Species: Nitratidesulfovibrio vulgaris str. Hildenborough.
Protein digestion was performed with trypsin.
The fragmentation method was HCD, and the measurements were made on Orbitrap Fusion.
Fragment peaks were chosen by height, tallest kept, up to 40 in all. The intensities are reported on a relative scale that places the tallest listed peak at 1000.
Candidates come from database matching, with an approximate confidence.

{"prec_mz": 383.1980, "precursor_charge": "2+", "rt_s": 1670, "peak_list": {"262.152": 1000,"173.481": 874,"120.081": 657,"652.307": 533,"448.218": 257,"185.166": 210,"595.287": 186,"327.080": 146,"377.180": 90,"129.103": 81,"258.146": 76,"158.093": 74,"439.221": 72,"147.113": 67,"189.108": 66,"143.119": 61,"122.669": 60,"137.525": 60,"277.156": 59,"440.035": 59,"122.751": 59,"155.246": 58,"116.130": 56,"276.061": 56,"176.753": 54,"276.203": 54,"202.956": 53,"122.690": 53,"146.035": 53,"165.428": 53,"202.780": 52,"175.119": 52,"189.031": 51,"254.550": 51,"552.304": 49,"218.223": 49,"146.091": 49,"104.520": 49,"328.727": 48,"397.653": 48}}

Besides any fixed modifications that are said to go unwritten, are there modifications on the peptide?
Yes. To report: deamidation on N5.

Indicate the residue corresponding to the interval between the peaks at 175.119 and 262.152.
The gap comes to 87.033. The residue that fits is serine (S), residue mass 87.032.

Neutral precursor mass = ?
The expression (m/z − 1.00728) × 2 evaluates to 764.381 Da.

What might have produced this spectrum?
LGFAN[Deamidated]SR (99%)

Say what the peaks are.
120.081 is immonium F, 143.119 is a2, 158.093 is y1-NH3, 175.119 is y1, 262.152 is y2, 377.180 is y3, 448.218 is y4, 595.287 is y5, 652.307 is y6

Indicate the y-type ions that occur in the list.
y1, y2, y3, y4, y5 and y6.